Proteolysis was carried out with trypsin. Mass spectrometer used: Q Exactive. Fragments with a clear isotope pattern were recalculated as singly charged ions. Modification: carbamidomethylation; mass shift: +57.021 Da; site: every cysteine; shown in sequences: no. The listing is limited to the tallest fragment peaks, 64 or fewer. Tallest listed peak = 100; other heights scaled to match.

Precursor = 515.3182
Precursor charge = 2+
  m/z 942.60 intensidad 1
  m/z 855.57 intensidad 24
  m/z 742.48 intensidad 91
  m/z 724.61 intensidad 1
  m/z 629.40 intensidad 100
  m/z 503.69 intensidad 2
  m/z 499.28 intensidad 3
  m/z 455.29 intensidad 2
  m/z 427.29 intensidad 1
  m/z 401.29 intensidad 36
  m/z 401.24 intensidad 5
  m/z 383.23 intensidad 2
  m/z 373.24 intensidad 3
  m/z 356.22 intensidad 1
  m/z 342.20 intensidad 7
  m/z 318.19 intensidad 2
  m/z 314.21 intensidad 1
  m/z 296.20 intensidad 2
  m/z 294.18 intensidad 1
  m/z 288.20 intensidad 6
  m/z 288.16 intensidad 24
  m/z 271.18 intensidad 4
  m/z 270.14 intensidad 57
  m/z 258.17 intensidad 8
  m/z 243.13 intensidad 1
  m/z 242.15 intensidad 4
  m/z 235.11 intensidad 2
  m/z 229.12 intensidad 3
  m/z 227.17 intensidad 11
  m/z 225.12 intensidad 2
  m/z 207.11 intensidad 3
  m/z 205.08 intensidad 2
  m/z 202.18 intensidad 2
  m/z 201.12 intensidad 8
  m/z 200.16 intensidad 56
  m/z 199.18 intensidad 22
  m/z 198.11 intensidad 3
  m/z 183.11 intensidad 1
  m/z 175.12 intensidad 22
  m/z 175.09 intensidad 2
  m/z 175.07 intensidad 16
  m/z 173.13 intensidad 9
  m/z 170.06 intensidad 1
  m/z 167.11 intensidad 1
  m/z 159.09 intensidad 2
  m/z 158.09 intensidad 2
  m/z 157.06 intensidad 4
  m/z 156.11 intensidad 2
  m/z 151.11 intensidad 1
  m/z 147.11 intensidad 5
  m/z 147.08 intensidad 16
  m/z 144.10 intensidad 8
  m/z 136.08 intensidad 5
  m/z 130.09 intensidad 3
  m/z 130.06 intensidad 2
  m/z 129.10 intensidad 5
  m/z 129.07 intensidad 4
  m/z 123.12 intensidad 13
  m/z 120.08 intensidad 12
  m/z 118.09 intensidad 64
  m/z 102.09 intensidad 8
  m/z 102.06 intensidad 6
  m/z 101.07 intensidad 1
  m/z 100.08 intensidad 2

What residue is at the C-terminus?
R (arginine).

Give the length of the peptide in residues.
The peptide has 9 residues.

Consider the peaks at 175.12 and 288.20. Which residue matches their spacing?
Taking the difference yields 113.08, in agreement with leucine or isoleucine (L/I), residue mass 113.08.

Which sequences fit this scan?
  SSLLLDLIR	0.99

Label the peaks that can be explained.
629.40 y5, 742.48 y6, 270.14 b3-H2O, 401.29 y3, 855.57 y7, 288.16 b3, 199.18 internal LL-CO, 175.12 y1, 175.07 b2, 147.08 a2, 227.17 internal LL, 173.13 internal SL-CO, 201.12 internal SL, 342.20 internal LLD, 288.20 y2, 401.24 b4, 271.18 y2-NH3, 157.06 b2-H2O, 373.24 a4, 229.12 internal LD, 499.28 y4-NH3, 158.09 y1-NH3, 296.20 internal SLL-H2O, 455.29 internal LLLD, 383.23 b4-H2O, 183.11 internal SL-H2O, 942.60 y8, 314.21 internal SLL, 427.29 internal SLLL

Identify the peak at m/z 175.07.
m/z 175.07 = b2; the first 2 residues (SS), charge 1+.

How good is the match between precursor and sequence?
That is an error of -1.1 ppm, since the calculated m/z is 515.3188.